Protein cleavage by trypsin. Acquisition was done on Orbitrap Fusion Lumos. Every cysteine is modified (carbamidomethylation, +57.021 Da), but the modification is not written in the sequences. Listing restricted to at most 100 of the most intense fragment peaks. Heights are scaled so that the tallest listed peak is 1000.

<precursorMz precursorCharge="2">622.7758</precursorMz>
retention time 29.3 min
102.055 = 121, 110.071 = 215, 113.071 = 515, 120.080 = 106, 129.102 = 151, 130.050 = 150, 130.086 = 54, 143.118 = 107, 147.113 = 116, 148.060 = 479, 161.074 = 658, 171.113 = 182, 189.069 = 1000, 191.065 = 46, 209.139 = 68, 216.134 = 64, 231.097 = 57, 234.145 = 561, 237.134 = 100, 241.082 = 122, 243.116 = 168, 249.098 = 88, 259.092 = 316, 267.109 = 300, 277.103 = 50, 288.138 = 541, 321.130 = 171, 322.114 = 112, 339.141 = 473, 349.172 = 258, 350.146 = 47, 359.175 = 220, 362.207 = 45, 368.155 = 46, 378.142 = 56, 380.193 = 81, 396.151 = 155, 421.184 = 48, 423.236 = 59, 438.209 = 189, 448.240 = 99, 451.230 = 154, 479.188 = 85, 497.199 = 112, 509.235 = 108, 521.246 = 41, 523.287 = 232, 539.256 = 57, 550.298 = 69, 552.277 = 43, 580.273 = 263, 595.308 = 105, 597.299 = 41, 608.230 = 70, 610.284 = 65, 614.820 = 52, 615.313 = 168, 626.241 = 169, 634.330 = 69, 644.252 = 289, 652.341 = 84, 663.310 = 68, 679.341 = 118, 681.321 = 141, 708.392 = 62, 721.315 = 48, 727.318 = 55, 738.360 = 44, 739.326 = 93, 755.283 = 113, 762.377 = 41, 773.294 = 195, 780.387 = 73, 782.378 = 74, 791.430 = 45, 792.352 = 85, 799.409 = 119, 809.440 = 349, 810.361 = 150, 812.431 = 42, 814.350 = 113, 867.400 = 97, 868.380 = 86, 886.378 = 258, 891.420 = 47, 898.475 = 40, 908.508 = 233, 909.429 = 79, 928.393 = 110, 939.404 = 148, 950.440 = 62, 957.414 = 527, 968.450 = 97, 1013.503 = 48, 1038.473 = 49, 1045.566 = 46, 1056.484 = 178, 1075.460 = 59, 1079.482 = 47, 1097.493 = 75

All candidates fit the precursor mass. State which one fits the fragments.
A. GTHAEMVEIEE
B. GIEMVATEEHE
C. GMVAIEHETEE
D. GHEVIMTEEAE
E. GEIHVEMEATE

C: GMVAIEHETEE. Matched b and y ions: 4 for A, 5 for B, 14 for C, 2 for D and 2 for E.

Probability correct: 0.99
Ions assigned: 102.055: imm. E, 110.071: imm. H, 130.050: y1-H2O, 143.118: int(VA-CO), 148.060: y1, 161.074: a2, 171.113: int(VA), 189.069: b2, 231.097: int(ET), 249.098: int(EH-H2O), 259.092: y2-H2O, 267.109: int(EH), 277.103: y2, 288.138: b3, 350.146: int(HET-H2O), 359.175: b4, 368.155: int(HET), 378.142: y6-H2O^2, 380.193: int(IEH), 396.151: int(EHE), 451.230: int(AIEH), 497.199: int(EHET), 509.235: int(IEHE), 626.241: y5-H2O, 644.252: y5, 738.360: b7, 755.283: y6-H2O, 773.294: y6, 867.400: b8, 886.378: y7, 939.404: y8-H2O, 950.440: b9-H2O, 957.414: y8, 968.450: b9, 1038.473: y9-H2O, 1056.484: y9, 1079.482: b10-H2O, 1097.493: b10